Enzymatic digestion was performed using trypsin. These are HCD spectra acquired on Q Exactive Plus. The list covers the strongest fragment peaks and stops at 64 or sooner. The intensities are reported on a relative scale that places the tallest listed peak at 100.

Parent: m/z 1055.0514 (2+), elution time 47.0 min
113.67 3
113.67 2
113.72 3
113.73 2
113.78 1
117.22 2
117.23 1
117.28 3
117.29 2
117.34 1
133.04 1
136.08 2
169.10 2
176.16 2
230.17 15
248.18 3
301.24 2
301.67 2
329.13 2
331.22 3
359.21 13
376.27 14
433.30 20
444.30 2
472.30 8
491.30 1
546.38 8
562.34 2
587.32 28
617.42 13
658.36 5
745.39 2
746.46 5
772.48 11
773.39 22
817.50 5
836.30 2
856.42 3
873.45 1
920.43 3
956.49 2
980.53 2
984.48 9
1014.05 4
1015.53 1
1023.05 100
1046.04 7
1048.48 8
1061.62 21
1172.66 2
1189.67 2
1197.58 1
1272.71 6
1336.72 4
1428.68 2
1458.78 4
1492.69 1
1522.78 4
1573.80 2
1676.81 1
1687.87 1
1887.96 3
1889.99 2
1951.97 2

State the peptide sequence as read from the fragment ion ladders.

Precursor m/z = 1055.0514, charge = 2+, neutral mass = 2108.088 Da.

Beginning at water plus a proton (19.018), read the y ions from the C-terminus:
y1 376.27: +357.25 = K(+229.16)
y2 433.30: +57.03 = G
y3 546.38: +113.08 = L/I
y4 617.42: +71.04 = A
y5 746.46: +129.04 = E
y6 817.50: +71.04 = A
y8 1061.62: +244.12 = possibly F + P, or L/I + M
y9 1189.67: +128.05 = Q
y10 1336.72: +147.05 = M(+15.99)
y ion 1522.78: +186.06 = possibly W, or A + D, or E + G
From the last y ion up to MH+: 586.32 = a stretch that the mass alone does not identify

b series, reading in from the N-terminus, initial value a proton (1.007):
b1 359.21: +358.20 = E with the terminal +229.16
b2 472.30: +113.09 = L/I
b3 587.32: +115.02 = D
b4 658.36: +71.04 = A
b5 773.39: +115.03 = D
b6 920.43: +147.04 = M(+15.99)
b7 1048.48: +128.05 = Q
b ion 1492.69: +444.21 = a stretch that the mass alone does not identify
b ion 1676.81: +184.12 = possibly A + L/I
From the last b ion to the whole peptide (MH+, less water): 414.27 = possibly G + K(+229.16)

So far the sequence reads (+229.16)-ELDADM(+15.99)Q[244.12]AEALGK(+229.16), with masses in place of the unread parts. Read L as L or I.

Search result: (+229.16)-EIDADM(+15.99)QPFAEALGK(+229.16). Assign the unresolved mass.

- PF: calculated 244.121, observed 244.12
Total: 2108.087 Da calculated, 2108.088 Da from the precursor.

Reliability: 0.99
Ions assigned:
* 1023.05 = prec-CH4SO++
* 587.32 = b3
* 773.39 = b5
* 1061.62 = y8
* 433.30 = y2
* 230.17 = whole tag
* 376.27 = y1
* 359.21 = b1
* 617.42 = y4
* 984.48 = b7-CH4SO
* 1048.48 = b7
* 546.38 = y3
* 472.30 = b2
* 1046.04 = prec-H2O++
* 1272.71 = y10-CH4SO
* 658.36 = b4
* 746.46 = y5
* 817.50 = y6
* 1458.78 = y12-CH4SO
* 1336.72 = y10
* 1522.78 = y12
* 331.22 = a1
* 920.43 = b6
* 856.42 = b6-CH4SO
* 444.30 = a2
* 745.39 = a5
* 1428.68 = b11-CH4SO
* 1172.66 = y9-NH3
* 1573.80 = y13-CH4SO
* 1189.67 = y9
* 1492.69 = b11
* 1676.81 = b13